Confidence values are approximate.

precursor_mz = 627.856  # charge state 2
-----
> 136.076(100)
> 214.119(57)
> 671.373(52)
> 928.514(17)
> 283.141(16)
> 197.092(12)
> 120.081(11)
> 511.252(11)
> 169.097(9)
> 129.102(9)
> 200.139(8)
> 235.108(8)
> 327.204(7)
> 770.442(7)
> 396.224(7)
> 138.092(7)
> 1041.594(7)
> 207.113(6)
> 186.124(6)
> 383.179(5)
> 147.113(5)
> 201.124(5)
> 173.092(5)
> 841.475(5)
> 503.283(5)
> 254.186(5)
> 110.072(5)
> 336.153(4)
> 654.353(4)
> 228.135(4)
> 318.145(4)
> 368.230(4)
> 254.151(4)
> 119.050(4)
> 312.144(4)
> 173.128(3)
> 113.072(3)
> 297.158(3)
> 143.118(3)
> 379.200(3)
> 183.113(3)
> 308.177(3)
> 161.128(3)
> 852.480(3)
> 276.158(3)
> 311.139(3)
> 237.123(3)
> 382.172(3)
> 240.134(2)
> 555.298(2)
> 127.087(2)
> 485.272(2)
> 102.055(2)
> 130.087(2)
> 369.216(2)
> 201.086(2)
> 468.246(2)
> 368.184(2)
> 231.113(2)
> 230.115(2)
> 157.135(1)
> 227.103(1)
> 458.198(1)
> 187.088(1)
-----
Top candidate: unknown

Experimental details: Organism: Bacillus subtilis subsp. subtilis str. 168. Sample conditions: strain: 168. enzyme=trypsin. Recorded on Q Exactive.